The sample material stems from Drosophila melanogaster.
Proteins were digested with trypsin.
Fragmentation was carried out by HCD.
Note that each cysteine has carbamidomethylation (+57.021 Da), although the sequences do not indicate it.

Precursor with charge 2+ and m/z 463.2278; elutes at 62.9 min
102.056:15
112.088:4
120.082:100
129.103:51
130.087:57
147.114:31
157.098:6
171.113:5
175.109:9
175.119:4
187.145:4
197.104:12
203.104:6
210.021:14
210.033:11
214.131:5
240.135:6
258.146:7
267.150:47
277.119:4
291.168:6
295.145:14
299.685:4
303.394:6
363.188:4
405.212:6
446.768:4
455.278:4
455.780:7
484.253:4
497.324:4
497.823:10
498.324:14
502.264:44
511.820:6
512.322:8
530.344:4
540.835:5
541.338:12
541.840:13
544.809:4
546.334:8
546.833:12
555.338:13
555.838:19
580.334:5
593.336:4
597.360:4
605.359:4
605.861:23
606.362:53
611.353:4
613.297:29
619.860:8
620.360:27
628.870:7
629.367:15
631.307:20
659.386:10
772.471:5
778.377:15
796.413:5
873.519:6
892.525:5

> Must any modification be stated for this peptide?
No reportable modification.

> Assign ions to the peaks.
147.11 y1+ +K
291.17 y3+ +SG
405.21 y4+ +N
502.26 y5+ +P
631.31 y6+ +E
778.38 y7+ +F
295.15 b2+ +FF
129.10 y1-H2O+
130.09 y1-NH3+
484.25 y5-H2O+
613.30 y6-H2O+
267.15 a2+
277.12 int FE
102.06 imm(E)
120.08 imm(F)

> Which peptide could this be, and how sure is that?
{"FFEPNSGK": 0.99}
Further peaks fit a co-eluting peptide: TTPTNTLELNKR (3+, m/z 463.26): y1+ 175.12, b2+ 203.10, y4+ 530.34, y5+ 659.39, y6+ 772.47, y7+ 873.52